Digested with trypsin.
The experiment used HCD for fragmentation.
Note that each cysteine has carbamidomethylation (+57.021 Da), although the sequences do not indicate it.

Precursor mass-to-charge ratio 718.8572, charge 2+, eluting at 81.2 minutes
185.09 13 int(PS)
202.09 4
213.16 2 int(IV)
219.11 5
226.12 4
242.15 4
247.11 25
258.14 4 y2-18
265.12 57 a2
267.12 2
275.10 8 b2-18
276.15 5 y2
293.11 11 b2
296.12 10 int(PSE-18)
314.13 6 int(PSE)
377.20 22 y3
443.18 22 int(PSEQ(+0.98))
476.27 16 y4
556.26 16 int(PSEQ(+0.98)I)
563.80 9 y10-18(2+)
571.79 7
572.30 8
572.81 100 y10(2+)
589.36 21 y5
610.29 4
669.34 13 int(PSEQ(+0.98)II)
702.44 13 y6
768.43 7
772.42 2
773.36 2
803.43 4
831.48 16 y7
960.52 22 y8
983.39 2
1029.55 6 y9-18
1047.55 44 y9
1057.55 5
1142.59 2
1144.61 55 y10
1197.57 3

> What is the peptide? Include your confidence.
EYPSEQ(+0.98)IIVTEK, 0.99

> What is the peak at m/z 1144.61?
The peak at m/z 1144.61 belongs to y10, i.e. the last 10 residues (PSEQIIVTEK), charge 1+.

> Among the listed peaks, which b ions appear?
b2.

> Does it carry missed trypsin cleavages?
No, none.

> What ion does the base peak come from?
The peak at m/z 572.81 is assigned to y10(2+), which represents the last 10 residues (PSEQIIVTEK), charge 2+.